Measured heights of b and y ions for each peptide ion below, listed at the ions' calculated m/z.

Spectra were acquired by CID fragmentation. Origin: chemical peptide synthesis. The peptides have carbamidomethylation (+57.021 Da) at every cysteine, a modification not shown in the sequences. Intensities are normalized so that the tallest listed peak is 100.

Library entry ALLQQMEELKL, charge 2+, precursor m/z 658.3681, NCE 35
260.197, 33 "y2"
298.213, 9 "b3"
373.281, 12 "y3"
426.271, 8 "b4"
502.324, 21 "y4"
509.766, 8 "y8^2"
554.330, 10 "b5"
566.308, 48 "y9^2"
592.821, 60 "b10^2"
622.850, 6 "y10^2"
631.366, 19 "y5"
685.370, 13 "b6"
762.407, 17 "y6"
814.413, 17 "b7"
890.465, 19 "y7"
943.455, 22 "b8"
1018.524, 19 "y8"
1056.539, 100 "b9"
1131.608, 13 "y9"
1184.634, 3 "b10"

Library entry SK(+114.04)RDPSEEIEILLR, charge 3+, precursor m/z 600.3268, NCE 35
175.119, 1 "y1"
243.643, 2 "b3^2"
288.203, 10 "y2"
301.156, 1 "b4^2"
330.177, 2 "b2"
378.753, 3 "y6^2"
393.199, 6 "b6^2"
401.287, 22 "y3"
443.274, 4 "y7^2"
457.720, 17 "b7^2"
486.278, 3 "b3"
507.795, 4 "y8^2"
514.371, 38 "y4"
522.241, 47 "b8^2"
551.311, 2 "y9^2"
578.783, 52 "b9^2"
643.414, 100 "y5"
698.358, 2 "b5"
699.847, 13 "b11^2"
735.402, 6 "y12^2"
756.498, 42 "y6"
785.390, 4 "b6"
812.931, 5 "b13^2"
885.540, 12 "y7"
914.433, 5 "b7"
1014.583, 5 "y8"
1043.475, 5 "b8"
1101.615, 2 "y9"

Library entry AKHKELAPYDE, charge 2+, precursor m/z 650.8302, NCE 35
200.139, 3 "b2"
263.087, 3 "y2"
337.198, 1 "b3"
426.151, 2 "y3"
465.293, 4 "b4"
519.790, 14 "b9^2"
523.203, 67 "y4"
551.264, 31 "y9^2"
577.304, 100 "b10^2"
594.241, 27 "y5"
615.312, 3 "y10^2"
707.325, 26 "y6"
778.457, 65 "b7"
836.367, 3 "y7"
875.510, 2 "b8"
964.462, 10 "y8"
1038.573, 4 "b9"
1101.521, 25 "y9"